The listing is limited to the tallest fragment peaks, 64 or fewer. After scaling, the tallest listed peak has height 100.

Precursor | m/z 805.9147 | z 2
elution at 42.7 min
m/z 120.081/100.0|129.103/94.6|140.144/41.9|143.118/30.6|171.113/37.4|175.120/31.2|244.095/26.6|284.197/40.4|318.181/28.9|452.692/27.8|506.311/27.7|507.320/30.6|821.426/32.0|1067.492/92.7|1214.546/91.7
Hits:
  GLLLFMDEADAFLR (prob. 99%)
Modifications: none
Molecular formula: C74H115N17O21S
Theoretical neutral mass: 1609.8174 Da
Share of listed intensity explained: 66%
Precursor neutral mass: 1609.815 Da
Fragment matches:
m/z 120.081/100.0 (Imm-F)|129.103/94.6 (unassigned)|140.144/41.9 (unassigned)|143.118/30.6 (a2)|171.113/37.4 (b2)|175.120/31.2 (y1)|244.095/26.6 (unassigned)|284.197/40.4 (b3)|318.181/28.9 (unassigned)|452.692/27.8 (unassigned)|506.311/27.7 (y4)|507.320/30.6 (unassigned)|821.426/32.0 (y7)|1067.492/92.7 (y9)|1214.546/91.7 (y10)

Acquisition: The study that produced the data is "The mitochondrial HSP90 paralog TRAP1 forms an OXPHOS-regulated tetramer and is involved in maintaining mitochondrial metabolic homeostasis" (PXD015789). Sample: Homo sapiens. The study maps the interactome of the mitochondrial HSP90 paralog TRAP1 in HEK293T cells to see how its ATPase activity affects binding to mitochondrial proteins. Wild-type TRAP1 and ATPase mutants (low-activity E115A/R402A, hyperactive ΔStrap), plus GST-tagged TRAP1 and GST alone, were used as baits on mitochondrial lysates. Triplicate pull-downs were compared with duplicate controls. Experimental condition: strain: HEK293T; material: mitochondrial lysate pull-down; treatment: bait: TRAP1 wild type. The enzyme used for digestion was trypsin. The instrument was Q Exactive, and the fragmentation method was HCD.